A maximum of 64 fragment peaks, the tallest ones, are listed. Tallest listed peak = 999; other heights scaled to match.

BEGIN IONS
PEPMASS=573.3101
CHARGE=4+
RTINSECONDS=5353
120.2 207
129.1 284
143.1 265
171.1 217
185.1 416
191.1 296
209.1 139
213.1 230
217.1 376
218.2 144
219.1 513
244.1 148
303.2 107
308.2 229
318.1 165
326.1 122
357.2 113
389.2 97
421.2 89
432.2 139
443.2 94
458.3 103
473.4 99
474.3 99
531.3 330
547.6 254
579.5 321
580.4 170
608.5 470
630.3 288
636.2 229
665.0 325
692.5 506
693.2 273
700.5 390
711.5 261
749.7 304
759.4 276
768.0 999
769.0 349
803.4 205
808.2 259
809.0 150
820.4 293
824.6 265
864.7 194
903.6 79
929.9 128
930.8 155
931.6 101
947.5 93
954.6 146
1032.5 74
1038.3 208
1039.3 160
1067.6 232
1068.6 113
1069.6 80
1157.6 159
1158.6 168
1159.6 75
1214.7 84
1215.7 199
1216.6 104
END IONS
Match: IVVDERELLFETSEVVDVAK (prob. 99%)
Formula: C102H168N24O35 | Theoretical neutral mass: 2289.2104 Da | Backbone bonds with an ion: 11 of 19 | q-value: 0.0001 | Order not fixed by the main ion series: I1-V2, V3-E7, T12-S13, D17-V18, A19-K20
Assignments:
  218.2 y2
  432.2 y4
  531.3 y5
  630.3 y6
  759.4 y7
  947.5 y9
  213.1 b2
  421.2 b7^2+
  954.6 b8
  1067.6 b9
  1214.7 b10
  929.9 b16^2+
  129.1 y1-H2O
  185.1 a2
  120.2 imm. F
  1068.6 b9 13C

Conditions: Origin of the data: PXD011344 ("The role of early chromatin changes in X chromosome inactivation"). Taxonomy: Mus musculus. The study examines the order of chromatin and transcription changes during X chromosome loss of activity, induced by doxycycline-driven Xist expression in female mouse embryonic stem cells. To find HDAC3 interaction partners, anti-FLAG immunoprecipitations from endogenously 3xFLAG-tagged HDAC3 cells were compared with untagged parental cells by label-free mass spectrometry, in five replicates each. Recorded for this sample: strain: TX1072 female embryonic stem cell line or derived clone; material: embryonic stem cell nuclear extract; extract: anti-FLAG immunoprecipitation, on-bead digest. The sample was digested using trypsin. How were the spectra acquired? On Orbitrap Fusion, using HCD. MS2 resolution: low (0.5 m/z tolerance).